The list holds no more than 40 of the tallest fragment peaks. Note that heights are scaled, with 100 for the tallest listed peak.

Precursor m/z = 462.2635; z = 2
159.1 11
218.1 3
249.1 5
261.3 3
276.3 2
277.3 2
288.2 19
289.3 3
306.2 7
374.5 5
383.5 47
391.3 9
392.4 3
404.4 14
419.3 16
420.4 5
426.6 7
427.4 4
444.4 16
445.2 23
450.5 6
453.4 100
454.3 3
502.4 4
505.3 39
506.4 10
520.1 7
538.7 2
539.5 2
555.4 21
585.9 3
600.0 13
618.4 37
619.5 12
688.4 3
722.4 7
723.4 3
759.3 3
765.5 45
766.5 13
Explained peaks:
159.1,b2
218.1,y2
288.2,b3-H2O
306.2,b3
383.5,y7++
391.3,a4
404.4,y4
419.3,b4
420.4,b4 isotope
453.4,prec-H2O++
502.4,b5-H2O
505.3,y5
506.4,y5 isotope
618.4,y6
619.5,y6 isotope
688.4,b7-H2O
765.5,y7
766.5,y7 isotope
First choice: ASFLTSVAK [almost certain]
Modifications: none; Molecular formula: C42H70N10O13; Theoretical neutral mass: 922.5124 Da; Precursor error: +0.1 ppm; Explained intensity: 73%; Measured neutral mass: 922.512 Da

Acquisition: Species in the dataset: Bathymodiolus thermophilus and Bathymodiolus azoricus. Recorded for this sample: material: gill tissue. Enzyme: trypsin. Fragments were measured at unit resolution, so match them within 0.5 m/z.